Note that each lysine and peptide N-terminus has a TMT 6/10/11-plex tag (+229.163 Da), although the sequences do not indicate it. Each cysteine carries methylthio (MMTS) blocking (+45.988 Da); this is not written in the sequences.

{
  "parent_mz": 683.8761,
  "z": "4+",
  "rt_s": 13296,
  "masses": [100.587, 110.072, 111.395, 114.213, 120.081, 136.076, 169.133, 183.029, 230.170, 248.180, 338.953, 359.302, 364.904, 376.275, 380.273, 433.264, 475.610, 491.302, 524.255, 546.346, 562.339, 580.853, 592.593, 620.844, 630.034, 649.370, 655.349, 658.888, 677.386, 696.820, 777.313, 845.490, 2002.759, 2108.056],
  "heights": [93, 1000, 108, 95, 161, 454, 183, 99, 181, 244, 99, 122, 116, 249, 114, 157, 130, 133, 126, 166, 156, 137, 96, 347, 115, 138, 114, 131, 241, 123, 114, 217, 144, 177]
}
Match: KYDLLCLYYHAPVSADK, probability 0.99
Chemical formula: C118[13C]12H201N24[15N]3O32S2
Theoretical neutral mass: 2731.4686 Da
Mass error: +2.4 ppm
Share of listed intensity explained: 55%
Cleavages seen: 9 of 16
Protein: Calsequestrin-2 (CASQ2, P31235)
Protein positions: 48-64
Assigned peaks:
- y1, 376.275
- y2, 491.302
- y3, 562.339
- y4, 649.370
- y6, 845.490
- b3 2+, 433.264
- b5 2+, 546.346
- b6 2+, 620.844
- b7 2+, 677.386
- Imm-H, 110.072
- Imm-Y, 136.076
- whole tag, 230.170

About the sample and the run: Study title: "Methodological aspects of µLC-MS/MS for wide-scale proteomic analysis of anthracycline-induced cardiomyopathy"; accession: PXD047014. Sample species: Oryctolagus cuniculus. The study tests whether microflow LC-MS/MS can replace nanoflow LC-MS/MS for deep TMT-based proteomics, applied to rabbit left ventricular myocardium from severe daunorubicin-induced cardiomyopathy. Three daunorubicin-treated and three saline control rabbits were TMT-labelled, pooled, and analysed after 1D or 2D (high-pH fractionation) separation. Sample details: strain: New Zealand White; material: left ventricular myocardium; tmt channels: daunorubicin-treated and saline control, 3 animals each. The proteins had been digested by trypsin. Acquired on Q Exactive with HCD.